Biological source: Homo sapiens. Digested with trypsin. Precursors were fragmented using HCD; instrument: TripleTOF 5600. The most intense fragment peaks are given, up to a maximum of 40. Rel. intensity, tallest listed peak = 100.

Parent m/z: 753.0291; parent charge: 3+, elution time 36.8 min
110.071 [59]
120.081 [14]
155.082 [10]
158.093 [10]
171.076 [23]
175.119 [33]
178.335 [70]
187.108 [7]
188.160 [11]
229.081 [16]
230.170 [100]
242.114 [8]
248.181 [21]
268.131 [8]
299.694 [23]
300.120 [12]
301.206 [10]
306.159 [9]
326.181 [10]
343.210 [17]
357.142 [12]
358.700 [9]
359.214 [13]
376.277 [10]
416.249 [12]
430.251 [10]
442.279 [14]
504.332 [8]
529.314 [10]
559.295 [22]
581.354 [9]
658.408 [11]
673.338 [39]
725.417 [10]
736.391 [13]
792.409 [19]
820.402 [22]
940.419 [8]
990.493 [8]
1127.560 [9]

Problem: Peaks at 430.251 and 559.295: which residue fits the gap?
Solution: Gap 129.044: glutamate (E), residue mass 129.043.

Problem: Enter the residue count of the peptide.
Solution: 17 residues.

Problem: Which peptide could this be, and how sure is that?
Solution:
1. [TMT6plex]-EAENFHEEDDVDVRPAR (confidence 99%)

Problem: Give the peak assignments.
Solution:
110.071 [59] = immonium H
120.081 [14] = immonium F
155.082 [10] = unknown
158.093 [10] = y1-17
171.076 [23] = unknown
175.119 [33] = y1
178.335 [70] = unknown
187.108 [7] = unknown
188.160 [11] = unknown
229.081 [16] = unknown
230.170 [100] = cleaved tag
242.114 [8] = unknown
248.181 [21] = unknown
268.131 [8] = unknown
299.694 [23] = y5^2+
300.120 [12] = unknown
301.206 [10] = unknown
306.159 [9] = unknown
326.181 [10] = y3-17
343.210 [17] = y3
357.142 [12] = unknown
358.700 [9] = unknown
359.214 [13] = b1
376.277 [10] = unknown
416.249 [12] = unknown
430.251 [10] = b2
442.279 [14] = unknown
504.332 [8] = unknown
529.314 [10] = unknown
559.295 [22] = b3
581.354 [9] = y5-17
658.408 [11] = unknown
673.338 [39] = b4
725.417 [10] = unknown
736.391 [13] = unknown
792.409 [19] = a5
820.402 [22] = b5
940.419 [8] = unknown
990.493 [8] = unknown
1127.560 [9] = unknown

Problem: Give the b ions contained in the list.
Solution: b1, b2, b3, b4 and b5.

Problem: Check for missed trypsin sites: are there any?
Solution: No.